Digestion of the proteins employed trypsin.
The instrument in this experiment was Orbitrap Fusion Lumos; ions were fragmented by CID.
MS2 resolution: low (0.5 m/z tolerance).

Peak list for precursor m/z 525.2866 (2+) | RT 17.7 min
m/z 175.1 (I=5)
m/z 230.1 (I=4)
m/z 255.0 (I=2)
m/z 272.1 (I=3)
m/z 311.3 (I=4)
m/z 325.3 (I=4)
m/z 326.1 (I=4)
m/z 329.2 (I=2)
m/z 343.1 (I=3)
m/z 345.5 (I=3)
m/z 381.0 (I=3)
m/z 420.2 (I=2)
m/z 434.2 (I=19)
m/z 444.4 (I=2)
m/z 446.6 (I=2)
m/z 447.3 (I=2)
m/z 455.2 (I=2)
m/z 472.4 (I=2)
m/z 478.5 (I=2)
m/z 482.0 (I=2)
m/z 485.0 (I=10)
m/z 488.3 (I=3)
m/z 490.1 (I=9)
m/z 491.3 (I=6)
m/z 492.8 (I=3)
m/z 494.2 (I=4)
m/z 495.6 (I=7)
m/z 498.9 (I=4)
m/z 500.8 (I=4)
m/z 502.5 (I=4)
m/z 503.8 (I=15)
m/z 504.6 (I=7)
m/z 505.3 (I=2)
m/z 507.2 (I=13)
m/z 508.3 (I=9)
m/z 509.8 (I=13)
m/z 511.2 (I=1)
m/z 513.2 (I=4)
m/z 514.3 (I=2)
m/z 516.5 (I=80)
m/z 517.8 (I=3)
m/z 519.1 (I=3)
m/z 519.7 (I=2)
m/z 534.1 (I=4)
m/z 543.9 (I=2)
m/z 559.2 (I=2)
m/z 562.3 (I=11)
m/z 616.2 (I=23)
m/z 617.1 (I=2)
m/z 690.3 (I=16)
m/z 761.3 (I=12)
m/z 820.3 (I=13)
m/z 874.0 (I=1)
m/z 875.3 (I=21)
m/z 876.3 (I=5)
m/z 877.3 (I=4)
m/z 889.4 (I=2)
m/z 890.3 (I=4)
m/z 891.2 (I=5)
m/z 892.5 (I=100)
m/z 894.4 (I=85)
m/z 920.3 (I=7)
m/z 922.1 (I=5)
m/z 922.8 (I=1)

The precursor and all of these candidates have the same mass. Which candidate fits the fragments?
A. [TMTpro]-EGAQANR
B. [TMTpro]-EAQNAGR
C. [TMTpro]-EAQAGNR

A
Match counts for b and y ions: 10 for A, 5 for B and 6 for C.

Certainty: near certain
What each peak is:
175.1  y(1)
272.1  y(2)-NH3
343.1  y(3)-NH3
434.2  b(1)
488.3  y(4)
516.5  precursor-H2O++
562.3  b(3)
616.2  y(6)
617.1  y(6) 13C
690.3  b(4)
761.3  b(5)
875.3  b(6)
876.3  b(6) 13C